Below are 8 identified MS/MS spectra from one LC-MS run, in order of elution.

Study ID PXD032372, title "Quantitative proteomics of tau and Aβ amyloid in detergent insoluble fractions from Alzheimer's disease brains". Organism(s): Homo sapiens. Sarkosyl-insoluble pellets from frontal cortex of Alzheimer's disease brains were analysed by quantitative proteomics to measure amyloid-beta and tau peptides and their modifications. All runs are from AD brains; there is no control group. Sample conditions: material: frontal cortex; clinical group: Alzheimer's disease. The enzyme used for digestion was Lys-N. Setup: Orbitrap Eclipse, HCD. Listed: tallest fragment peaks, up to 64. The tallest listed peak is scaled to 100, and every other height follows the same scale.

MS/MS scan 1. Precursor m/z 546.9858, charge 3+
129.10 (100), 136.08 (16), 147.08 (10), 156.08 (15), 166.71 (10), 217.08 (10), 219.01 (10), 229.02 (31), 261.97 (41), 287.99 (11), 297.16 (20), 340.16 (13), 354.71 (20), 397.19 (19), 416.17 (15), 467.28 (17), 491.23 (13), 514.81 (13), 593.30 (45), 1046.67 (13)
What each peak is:
156.08 → y1 +H
340.16 → y3 +PS
397.19 → y4 +G
593.30 → y6 +PV
297.16 → y6++
354.71 → b6++
467.28 → b8++ +PK
514.81 → b9-H2O++
Best hit: KRTQPPPKLPVGPSH (probable, 90%)

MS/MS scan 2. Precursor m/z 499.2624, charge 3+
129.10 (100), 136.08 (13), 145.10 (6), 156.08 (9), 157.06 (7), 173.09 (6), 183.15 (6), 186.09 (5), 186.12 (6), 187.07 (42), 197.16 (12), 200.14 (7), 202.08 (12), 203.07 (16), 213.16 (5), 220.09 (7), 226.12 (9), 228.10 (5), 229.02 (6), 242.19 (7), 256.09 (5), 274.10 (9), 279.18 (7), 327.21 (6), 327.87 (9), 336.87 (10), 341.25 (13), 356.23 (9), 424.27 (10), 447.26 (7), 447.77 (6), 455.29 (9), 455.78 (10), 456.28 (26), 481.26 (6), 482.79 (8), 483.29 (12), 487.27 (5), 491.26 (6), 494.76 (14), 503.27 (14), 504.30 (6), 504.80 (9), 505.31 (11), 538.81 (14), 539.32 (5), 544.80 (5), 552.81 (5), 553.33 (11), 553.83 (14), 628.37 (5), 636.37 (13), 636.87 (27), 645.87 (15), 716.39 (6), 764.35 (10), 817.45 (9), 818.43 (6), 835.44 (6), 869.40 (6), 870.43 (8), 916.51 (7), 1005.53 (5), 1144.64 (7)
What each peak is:
220.09 → y2 +NS
242.19 → b2 +KI
341.25 → b3 +V
1005.53 → b9
503.27 → b9++
552.81 → b10++ +V
202.08 → y2-H2O
203.07 → y2-NH3
274.10 → y3-NH3
494.76 → b9-NH3++
136.08 → immonium Y
Best hit: KIVSGKDYNVTANS (probable, 90%)

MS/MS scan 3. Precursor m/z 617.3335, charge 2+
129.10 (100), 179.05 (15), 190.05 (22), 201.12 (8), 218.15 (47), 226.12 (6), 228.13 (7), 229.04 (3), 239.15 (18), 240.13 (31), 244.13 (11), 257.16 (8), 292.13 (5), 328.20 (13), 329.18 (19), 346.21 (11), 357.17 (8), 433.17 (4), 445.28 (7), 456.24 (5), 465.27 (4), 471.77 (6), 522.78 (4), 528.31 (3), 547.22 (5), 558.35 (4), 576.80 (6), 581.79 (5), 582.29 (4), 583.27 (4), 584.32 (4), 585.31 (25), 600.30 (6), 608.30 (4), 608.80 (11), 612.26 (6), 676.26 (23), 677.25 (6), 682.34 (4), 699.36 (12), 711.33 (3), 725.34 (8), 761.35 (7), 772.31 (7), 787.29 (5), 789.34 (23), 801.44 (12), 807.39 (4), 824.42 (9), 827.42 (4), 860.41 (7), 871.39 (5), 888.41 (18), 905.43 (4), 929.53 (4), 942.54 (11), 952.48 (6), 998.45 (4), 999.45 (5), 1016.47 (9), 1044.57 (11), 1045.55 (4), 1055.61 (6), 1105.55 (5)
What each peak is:
179.05 → y1 +C(cam)
292.13 → y2 +I
905.43 → y8
1105.55 → y10 +SL
942.54 → b9
471.77 → b9++
1055.61 → b10 +I
528.31 → b10++
888.41 → y8-NH3
Best hit: KSLSREAVAIC(cam) (probable, 90%)

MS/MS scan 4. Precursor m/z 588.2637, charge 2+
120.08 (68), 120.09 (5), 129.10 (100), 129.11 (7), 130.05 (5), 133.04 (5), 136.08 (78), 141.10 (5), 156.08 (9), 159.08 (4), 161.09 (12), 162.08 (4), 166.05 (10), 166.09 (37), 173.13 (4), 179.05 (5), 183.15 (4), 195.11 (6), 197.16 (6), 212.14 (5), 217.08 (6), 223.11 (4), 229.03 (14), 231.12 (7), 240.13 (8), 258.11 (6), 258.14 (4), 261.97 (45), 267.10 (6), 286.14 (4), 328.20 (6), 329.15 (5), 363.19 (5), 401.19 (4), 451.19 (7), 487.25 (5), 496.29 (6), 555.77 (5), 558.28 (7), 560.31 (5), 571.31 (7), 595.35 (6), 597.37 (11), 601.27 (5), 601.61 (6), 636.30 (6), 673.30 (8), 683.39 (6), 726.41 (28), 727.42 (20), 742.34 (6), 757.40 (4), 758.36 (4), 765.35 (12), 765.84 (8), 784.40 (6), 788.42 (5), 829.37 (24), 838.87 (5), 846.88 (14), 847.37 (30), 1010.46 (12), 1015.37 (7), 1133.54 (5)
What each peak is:
166.09 → y1 +F
329.15 → y2 +Y
487.25 → b5
558.28 → b6 +A
673.30 → b7 +D
847.37 → b9 +SS
1010.46 → b10 +Y
742.34 → b8-H2O
829.37 → b9-H2O
286.14 → int. VDA
120.08 → immonium F
136.08 → immonium Y
Best hit: KSGVDADSSYF (confident, 99%)

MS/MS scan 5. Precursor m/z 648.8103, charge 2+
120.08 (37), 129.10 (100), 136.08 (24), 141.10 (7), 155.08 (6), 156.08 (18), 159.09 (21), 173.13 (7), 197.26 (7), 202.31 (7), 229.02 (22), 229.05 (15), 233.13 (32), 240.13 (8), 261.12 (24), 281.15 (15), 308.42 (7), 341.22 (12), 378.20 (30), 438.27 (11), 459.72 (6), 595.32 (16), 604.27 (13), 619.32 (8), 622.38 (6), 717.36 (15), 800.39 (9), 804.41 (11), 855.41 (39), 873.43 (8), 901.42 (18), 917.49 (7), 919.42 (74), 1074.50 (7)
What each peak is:
281.15 → y2 +YV
378.20 → y3 +P
604.27 → b6
717.36 → b7 +L
919.42 → b9 +SD
901.42 → b9-H2O
136.08 → immonium Y
Best hit: KM(ox)DVGGLSDPYV (probable, 90%)

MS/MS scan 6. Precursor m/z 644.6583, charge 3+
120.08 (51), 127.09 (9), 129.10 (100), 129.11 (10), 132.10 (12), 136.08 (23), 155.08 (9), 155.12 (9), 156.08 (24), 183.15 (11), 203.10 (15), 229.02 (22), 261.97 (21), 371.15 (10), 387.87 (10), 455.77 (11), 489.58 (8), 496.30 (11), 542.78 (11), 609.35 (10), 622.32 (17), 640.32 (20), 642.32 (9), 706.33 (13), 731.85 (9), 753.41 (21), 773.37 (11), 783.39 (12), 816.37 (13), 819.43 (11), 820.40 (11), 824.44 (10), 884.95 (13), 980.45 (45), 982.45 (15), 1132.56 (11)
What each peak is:
980.45 → y8
640.32 → b6
753.41 → b7 +L
824.44 → b8 +A
783.39 → b14++
622.32 → b6-H2O
120.08 → immonium F
129.11 → immonium R
Best hit: KSEPPTLAQPSRWSSNF (probable, 90%)

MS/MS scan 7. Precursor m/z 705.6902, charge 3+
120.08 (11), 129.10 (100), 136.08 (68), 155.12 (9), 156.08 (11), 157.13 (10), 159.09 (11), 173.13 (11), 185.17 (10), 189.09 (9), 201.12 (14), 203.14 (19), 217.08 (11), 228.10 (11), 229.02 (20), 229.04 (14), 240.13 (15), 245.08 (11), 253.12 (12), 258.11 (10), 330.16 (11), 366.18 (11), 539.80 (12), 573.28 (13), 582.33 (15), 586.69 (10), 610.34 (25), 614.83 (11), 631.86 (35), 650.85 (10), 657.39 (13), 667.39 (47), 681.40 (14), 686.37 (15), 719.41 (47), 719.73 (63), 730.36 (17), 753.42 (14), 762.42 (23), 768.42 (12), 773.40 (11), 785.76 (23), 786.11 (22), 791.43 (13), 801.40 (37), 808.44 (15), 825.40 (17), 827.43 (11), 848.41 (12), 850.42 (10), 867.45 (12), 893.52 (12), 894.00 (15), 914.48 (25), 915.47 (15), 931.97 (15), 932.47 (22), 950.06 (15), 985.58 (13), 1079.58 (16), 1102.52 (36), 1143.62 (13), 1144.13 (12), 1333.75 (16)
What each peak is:
253.12 → y2 +YA
825.40 → y7
1102.52 → y9 +NY
330.16 → b5++
730.36 → b6 +A
801.40 → b7 +A
914.48 → b8 +L
867.45 → b15++
931.97 → b16++ +E
848.41 → y15-H2O++
773.40 → a7
136.08 → immonium Y
932.47 → b16++ isotope
Best hit: KC(cam)LEQAALVNYSRLSEYA (probable, 90%)

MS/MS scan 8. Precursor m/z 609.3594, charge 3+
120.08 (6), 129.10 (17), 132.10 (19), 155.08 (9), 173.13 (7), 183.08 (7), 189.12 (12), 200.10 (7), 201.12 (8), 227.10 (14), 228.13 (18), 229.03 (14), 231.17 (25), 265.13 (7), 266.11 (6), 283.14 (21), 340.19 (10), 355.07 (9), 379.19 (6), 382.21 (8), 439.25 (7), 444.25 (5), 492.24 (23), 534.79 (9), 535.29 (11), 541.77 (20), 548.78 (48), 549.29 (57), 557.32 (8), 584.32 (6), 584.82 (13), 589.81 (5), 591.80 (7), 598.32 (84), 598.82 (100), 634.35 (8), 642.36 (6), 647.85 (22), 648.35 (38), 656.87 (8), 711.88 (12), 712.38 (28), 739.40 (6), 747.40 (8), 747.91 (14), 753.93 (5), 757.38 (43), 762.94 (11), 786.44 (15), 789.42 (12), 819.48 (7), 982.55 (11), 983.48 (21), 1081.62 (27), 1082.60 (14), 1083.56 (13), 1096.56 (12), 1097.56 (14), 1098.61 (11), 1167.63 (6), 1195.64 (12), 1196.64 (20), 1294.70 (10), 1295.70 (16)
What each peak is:
189.12 → y2 +VA
642.36 → y12++
786.44 → b7
982.55 → b9 +PV
1081.62 → b10 +V
762.94 → b14++
819.48 → b15++ +I
753.93 → b14-H2O++
Best hit: KLSLTQDPVVKVSEIVA (probable, 90%)
Probably mixed in: KRDIEDPEIVVQATVL, 3+, precursor 609.01. Ions: y1 132.10, y2 231.17, b6 757.38, b8 983.48, b9 1096.56, b10 1195.64, b11 1294.70